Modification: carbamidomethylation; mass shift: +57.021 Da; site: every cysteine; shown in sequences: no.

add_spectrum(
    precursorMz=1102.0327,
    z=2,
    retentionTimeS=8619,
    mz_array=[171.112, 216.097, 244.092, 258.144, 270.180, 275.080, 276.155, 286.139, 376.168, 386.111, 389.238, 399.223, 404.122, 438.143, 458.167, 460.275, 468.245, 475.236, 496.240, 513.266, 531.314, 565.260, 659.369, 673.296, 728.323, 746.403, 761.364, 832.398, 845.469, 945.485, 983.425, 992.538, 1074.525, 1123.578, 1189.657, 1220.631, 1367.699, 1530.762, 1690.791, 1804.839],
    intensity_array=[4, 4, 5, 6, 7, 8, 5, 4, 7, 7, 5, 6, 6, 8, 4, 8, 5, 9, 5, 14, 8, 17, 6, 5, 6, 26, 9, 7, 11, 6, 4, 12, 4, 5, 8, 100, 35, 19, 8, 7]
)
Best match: LGVENCYFPMFVSQAALEK - 99%
Formula: C100H151N23O29S2; Mass error: +0.9 ppm; From protein: Bifunctional glutamate/proline--tRNA ligase (EPRS1, A0A671YUF6); Protein positions: 1234-1252; Observed mass: 2202.051 Da; Stretches of unproven order: L1-G2, E18-K19
Peak annotations: 171.112 (b2) | 216.097 (internal-SQ) | 244.092 (internal-EN) | 258.144 (y2-H2O) | 270.180 (b3) | 275.080 (internal-NC) | 276.155 (y2) | 286.139 (internal-GVE) | 376.168 (internal-FPM) | 386.111 (internal-ENC-H2O) | 389.238 (y3) | 399.223 (b4) | 404.122 (internal-ENC) | 438.143 (internal-NCY) | 460.275 (y4) | 475.236 (internal-PMFV) | 496.240 (b5-NH3) | 513.266 (b5) | 531.314 (y5) | 659.369 (y6) | 673.296 (b6) | 746.403 (y7) | 845.469 (y8) | 983.425 (b8) | 992.538 (y9) | 1123.578 (y10) | 1220.631 (y11) | 1367.699 (y12) | 1530.762 (y13) | 1690.791 (y14) | 1804.839 (y15)

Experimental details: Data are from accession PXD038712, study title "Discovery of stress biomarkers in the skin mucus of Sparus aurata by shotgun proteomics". The sample originates from Sparus aurata. Sample details: material: skin mucus; treatment: repeated net-handling. The protein sample was treated with trypsin for digestion. MS/MS acquired on Q Exactive.